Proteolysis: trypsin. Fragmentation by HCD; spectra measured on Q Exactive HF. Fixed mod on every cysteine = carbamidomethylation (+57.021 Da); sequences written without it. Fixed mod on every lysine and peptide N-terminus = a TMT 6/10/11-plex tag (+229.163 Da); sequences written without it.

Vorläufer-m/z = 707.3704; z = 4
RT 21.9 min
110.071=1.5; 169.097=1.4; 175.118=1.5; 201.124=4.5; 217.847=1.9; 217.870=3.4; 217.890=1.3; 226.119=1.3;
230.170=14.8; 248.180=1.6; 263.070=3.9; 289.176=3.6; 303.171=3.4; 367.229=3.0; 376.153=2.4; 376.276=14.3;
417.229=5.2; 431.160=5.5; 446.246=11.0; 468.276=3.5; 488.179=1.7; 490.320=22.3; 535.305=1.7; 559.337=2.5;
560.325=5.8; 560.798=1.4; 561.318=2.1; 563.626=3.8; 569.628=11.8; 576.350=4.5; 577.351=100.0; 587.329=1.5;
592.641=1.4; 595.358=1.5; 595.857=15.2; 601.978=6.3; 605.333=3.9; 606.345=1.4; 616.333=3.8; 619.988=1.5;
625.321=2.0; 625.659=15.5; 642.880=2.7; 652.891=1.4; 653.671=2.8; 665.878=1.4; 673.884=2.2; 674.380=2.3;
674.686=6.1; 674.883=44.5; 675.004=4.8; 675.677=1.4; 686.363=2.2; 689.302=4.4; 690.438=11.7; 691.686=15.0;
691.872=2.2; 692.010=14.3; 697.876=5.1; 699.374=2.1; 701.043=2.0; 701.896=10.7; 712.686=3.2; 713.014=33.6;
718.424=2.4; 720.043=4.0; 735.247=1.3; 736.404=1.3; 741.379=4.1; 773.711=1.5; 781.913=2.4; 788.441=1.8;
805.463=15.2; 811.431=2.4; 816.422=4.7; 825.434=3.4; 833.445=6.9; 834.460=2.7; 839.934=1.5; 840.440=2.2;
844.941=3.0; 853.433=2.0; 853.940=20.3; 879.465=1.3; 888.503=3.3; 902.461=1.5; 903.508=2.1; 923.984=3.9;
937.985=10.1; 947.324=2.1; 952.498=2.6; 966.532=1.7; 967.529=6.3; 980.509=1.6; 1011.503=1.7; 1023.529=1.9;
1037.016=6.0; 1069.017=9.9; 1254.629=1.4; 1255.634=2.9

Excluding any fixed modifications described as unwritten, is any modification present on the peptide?
Yes (oxidation on M14).

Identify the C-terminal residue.
Lysine, symbol K.

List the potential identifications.
HTHIDKPDCSGPAM[Oxidation]DISNK
Confidence: confident

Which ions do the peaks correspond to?
  110.071 immonium H
  169.097 internal PA
  201.124 internal IS
  226.119 internal GPA
  230.170 cleaved tag
  263.070 internal M[Oxidation]D
  289.176 y3++
  303.171 b3++
  367.229 b1+
  376.153 internal M[Oxidation]DI
  376.276 y1+
  417.229 b5++
  431.160 internal PAM[Oxidation]D
  468.276 b2+
  490.320 y2+
  559.337 y3-H2O+
  560.325 y3-NH3+
  560.798 y8++
  569.628 b11+++
  577.351 y3+
  587.329 b3-H2O+
  595.857 b6++
  601.978 b12+++
  605.333 b3+
  625.659 b13+++
  690.438 y4+
  701.896 b8++
  713.014 b15+++
  718.424 b4+
  741.379 y16+++
  781.913 b9++
  788.441 y5-NH3+
  805.463 y5+
  816.422 b10-H2O++
  825.434 b10++
  833.445 b5+
  844.941 b11-H2O++
  853.940 b11++
  888.503 y6-CH4SO+
  902.461 b12++
  937.985 b13++
  952.498 y6+
  1011.503 b14++
  1023.529 y7+
  1069.017 b15++

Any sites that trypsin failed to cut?
No site was missed.

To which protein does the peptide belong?
Transmembrane 9 superfamily member 2 (Tm9sf2, Q66HG5), residues 242 to 260.